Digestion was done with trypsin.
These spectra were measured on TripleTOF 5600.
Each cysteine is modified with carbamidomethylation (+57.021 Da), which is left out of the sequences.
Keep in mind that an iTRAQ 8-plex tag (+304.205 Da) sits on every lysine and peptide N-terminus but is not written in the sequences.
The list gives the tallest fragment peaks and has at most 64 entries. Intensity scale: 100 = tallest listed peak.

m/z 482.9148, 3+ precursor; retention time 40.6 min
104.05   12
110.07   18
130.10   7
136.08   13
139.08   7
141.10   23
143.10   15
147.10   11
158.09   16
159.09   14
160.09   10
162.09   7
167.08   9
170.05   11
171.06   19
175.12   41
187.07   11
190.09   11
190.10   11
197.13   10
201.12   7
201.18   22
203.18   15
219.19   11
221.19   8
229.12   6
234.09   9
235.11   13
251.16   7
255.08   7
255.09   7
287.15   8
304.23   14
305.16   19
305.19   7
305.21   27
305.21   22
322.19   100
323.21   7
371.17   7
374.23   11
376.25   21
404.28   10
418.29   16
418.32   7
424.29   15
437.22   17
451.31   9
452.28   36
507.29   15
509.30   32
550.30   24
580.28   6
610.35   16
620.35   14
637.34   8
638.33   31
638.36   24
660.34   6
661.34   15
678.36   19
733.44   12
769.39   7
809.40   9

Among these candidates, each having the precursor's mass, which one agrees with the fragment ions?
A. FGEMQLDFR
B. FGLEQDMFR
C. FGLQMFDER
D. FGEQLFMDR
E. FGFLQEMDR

Answer: A

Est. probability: 0.99
Interpreted peaks:
104.05  immonium M
158.09  y1-NH3
175.12  y1
187.07  int(GE)
305.16  y2-NH3
305.21  tag ion
322.19  y2
424.29  a1
437.22  y3
452.28  b1
509.30  b2
550.30  y4
610.35  a3
638.36  b3
660.34  y5-H2O
661.34  y5-NH3
678.36  y5
769.39  b4
809.40  y6